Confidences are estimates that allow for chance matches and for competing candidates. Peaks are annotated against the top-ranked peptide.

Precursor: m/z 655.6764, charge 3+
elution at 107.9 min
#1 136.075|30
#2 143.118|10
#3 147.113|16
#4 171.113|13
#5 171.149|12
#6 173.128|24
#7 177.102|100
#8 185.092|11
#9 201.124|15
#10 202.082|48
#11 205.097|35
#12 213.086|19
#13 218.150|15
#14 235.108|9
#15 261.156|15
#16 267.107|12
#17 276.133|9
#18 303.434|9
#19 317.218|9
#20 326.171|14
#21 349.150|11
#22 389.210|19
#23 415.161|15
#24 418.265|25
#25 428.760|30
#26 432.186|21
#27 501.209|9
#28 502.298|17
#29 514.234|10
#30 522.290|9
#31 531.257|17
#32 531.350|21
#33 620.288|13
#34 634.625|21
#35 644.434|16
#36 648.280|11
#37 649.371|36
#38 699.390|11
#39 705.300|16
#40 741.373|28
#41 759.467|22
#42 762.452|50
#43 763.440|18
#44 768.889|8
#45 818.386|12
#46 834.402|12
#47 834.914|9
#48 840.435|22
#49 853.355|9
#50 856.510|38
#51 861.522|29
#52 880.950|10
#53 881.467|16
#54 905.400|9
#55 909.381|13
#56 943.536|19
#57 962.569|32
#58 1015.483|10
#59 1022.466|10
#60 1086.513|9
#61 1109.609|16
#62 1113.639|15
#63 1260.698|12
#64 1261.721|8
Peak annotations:
y1	147.113
y2	218.150
y3	317.218
y4	418.265
y5	531.350
y6	644.434
y7	759.467
y8	856.510
y8^2+	428.760
y9	943.536
y11	1113.639
y12	1260.698
y13^2+	699.390
y16^2+	880.950
b2	205.097
b3	276.133
b6	705.300
b8	909.381
b9	1022.466
y2-17	201.124
a2	177.102
int. GL-28	143.118
int. GL	171.113
int. SP	185.092
int. PD	213.086
int. AY	235.108
int. EH	267.107
int. PDI	326.171
int. AYEH	501.209
imm(Y)	136.075
Top hit: GFAYEHFGLSPDIITVAK
Confidence: 0.99
Monoisotopic mass: 1964.0044 Da | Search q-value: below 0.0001 | From protein: Acetylornithine aminotransferase (argD, A0ABM5LVE9) | Measured neutral mass: 1964.007 Da

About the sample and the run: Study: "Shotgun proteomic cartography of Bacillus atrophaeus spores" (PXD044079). The specimen is from Bacillus atrophaeus ATCC 9372. The digest was prepared with trypsin. Analysis was carried out on Q Exactive HF.